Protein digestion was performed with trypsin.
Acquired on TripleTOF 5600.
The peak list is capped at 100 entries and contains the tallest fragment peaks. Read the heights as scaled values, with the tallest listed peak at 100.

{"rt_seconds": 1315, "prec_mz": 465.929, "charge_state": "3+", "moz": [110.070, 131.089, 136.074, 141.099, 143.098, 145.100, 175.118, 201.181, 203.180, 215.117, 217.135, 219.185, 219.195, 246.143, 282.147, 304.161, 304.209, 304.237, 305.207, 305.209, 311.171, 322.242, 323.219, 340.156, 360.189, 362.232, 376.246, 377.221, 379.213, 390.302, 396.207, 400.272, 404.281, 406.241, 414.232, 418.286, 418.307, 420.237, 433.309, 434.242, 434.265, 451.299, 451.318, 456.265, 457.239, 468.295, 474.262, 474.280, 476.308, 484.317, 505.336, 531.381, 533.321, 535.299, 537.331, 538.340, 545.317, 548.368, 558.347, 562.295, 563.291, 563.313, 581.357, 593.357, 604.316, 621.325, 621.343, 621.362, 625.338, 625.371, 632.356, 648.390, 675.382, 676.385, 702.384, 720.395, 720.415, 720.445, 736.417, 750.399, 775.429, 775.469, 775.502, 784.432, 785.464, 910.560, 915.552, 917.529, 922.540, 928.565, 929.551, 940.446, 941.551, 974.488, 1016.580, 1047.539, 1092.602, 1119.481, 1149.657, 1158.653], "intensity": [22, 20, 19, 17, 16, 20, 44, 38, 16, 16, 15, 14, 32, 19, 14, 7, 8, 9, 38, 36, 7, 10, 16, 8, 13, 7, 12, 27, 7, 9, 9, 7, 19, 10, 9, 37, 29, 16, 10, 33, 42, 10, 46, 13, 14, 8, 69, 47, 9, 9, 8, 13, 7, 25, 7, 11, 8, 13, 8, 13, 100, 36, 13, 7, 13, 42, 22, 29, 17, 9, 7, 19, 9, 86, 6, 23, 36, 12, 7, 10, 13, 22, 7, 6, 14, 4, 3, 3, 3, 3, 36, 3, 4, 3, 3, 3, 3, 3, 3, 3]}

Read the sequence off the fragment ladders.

Precursor m/z = 465.929, charge = 3+, neutral mass = 1394.765 Da.

The y series is read from the C-terminus and starts from water plus a proton (19.018):
y1 175.118: +156.100 = R
y3 377.221: +202.103 = tentatively T + T
y4 474.262: +97.041 = P
y5 621.343: +147.081 = F
y6 720.395: +99.052 = V
Subtract the last y ion from the whole peptide (MH+): 675.38 = a gap, not read here

Start at 1.007 (a proton) and follow the b series from the N-terminus:
b2 563.291: +562.284 = tentatively E + E, after taking off the terminal +304.21
b3 676.385: +113.094 = L/I

These steps get as far as (562.284 Da)LVFP(202.103 Da)R, leaving the gaps open. L = Leu or Ile.

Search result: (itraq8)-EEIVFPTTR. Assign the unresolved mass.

(itraq8)-EE weighs 562.291, for the gap of 562.284.
TT weighs 202.095, for the gap of 202.103.
Calculated mass 1394.771 Da; observed 1394.765 Da.

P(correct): 0.99
Explained peaks: 175.12 -> y1; 311.17 -> y5²⁺; 360.19 -> y3-NH3; 377.22 -> y3; 456.27 -> y4-H2O; 457.24 -> y4-NH3; 474.26 -> y4; 535.30 -> a2; 563.29 -> b2; 604.32 -> y5-NH3; 621.34 -> y5; 648.39 -> a3; 676.39 -> b3; 702.38 -> y6-H2O; 720.40 -> y6